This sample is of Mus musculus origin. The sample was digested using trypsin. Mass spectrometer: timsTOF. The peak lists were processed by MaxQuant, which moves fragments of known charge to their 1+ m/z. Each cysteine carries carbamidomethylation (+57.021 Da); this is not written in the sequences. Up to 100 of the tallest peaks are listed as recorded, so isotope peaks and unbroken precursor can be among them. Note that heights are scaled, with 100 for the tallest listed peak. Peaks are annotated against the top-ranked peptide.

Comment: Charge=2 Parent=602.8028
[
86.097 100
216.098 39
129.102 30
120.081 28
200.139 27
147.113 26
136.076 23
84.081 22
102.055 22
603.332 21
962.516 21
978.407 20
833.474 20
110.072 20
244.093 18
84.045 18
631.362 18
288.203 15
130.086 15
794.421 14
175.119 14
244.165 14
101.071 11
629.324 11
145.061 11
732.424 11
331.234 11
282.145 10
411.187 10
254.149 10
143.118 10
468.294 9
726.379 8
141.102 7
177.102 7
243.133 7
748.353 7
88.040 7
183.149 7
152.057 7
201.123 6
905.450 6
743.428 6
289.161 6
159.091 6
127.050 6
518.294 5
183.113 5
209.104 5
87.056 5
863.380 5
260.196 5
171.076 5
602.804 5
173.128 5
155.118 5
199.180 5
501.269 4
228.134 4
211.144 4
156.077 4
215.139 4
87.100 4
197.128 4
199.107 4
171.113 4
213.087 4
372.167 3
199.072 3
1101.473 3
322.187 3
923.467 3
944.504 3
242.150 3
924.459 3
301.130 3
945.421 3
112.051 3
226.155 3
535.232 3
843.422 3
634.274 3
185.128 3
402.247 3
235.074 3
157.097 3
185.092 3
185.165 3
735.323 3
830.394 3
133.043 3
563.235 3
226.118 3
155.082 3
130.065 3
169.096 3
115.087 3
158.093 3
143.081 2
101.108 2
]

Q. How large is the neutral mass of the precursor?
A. 1203.591 Da; that is (m/z − 1.00728) times 2.

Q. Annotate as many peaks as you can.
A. y1+ at 147.113; y2+ at 260.196; y3+ at 331.234; y4+ at 468.294; y5+ at 631.362; y6+ at 794.421; y7+ at 923.467; b3+ at 282.145; b4+ at 411.187; b8+ at 945.421; y1-H2O+ at 129.102; y1-NH3+ at 130.086; y7-H2O+ at 905.450; a1+ at 84.045; a3+ at 254.149; precursor++ at 602.804; HAL internal at 322.187; YHA internal at 372.167; YYHA internal at 535.232; imm K-NH3 at 84.081; imm L/I at 86.097; imm Q at 101.071; imm K at 101.108; imm E at 102.055; imm H at 110.072; imm Y at 136.076; imm L/I iso1 at 87.100

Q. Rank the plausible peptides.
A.
  (-17.03)-QGLEYYHALK: confident

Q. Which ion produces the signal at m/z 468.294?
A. m/z 468.294 corresponds to y4+, i.e. the last 4 residues (HALK), charge 1+.

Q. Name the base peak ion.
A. m/z 86.097 is labelled imm L/I, which refers to the immonium ion of leucine or isoleucine.

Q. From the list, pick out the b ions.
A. b3, b4 and b8.